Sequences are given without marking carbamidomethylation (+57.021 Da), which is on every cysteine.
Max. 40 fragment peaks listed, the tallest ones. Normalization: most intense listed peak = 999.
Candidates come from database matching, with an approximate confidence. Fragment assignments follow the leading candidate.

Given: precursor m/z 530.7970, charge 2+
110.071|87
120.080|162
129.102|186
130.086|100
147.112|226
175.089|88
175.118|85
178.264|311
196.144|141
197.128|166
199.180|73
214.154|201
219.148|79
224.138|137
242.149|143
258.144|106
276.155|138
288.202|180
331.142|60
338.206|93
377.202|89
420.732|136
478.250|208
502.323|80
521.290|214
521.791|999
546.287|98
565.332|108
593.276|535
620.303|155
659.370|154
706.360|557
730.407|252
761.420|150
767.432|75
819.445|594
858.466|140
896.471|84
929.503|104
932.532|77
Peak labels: 147.112 y1 | 276.155 y2 | 377.202 y3 | 478.250 y4 | 593.276 y5 | 706.360 y6 | 819.445 y7 | 932.532 y8 | 242.149 b2 | 129.102 y1-H2O | 130.086 y1-NH3 | 258.144 y2-H2O | 224.138 b2-H2O | 338.206 b3-NH3 | 565.332 b5-H2O | 767.432 b7-H2O | 896.471 b8-H2O | 214.154 a2 | 521.791 precursor-H2O++
Top candidate: QLLLDTTEK (firm)
Chemical formula: C46H81N11O17
Explained intensity: 62%
Bond coverage: 8 of 8
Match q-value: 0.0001
Neutral mass: 1059.579 Da
Order not fixed by the main ion series: none

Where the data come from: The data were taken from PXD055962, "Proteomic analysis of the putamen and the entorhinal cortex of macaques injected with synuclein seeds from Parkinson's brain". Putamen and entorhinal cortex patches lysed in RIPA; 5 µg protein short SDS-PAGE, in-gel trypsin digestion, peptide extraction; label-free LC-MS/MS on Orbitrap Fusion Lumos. Experimental condition: organism: Papio (baboon). Protein cleavage by trypsin. Run on Orbitrap Fusion Lumos, fragmented with HCD.